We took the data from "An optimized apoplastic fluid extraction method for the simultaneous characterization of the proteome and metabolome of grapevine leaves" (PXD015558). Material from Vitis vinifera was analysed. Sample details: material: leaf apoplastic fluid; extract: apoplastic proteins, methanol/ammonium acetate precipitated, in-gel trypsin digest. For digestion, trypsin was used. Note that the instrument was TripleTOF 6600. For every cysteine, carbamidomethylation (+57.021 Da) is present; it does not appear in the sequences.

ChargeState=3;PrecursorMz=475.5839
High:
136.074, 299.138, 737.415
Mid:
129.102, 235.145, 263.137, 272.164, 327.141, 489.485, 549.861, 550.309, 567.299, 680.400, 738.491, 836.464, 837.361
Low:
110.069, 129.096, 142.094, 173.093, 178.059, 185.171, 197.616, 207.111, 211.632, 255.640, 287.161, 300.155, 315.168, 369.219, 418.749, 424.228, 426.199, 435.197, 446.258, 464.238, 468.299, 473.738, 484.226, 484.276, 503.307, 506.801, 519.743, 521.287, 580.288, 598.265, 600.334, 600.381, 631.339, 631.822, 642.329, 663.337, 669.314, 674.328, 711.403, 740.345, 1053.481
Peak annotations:
y2: 272.164
y4++: 255.640
y5: 567.299
y6: 680.400
y7: 737.415
y7++: 369.219
y8: 836.464
y8++: 418.749
y11++: 631.339
b2: 327.141
y6-NH3: 663.337
a2: 299.138
int(YV-CO): 235.145
int(YV): 263.137
int(YYV): 426.199
immonium H: 110.069
immonium Y: 136.074
ID: YYYVVGIGHTPR [secure]
Error: +3.5 ppm; Cleavages seen: 8 of 11; Measured neutral mass: 1423.730 Da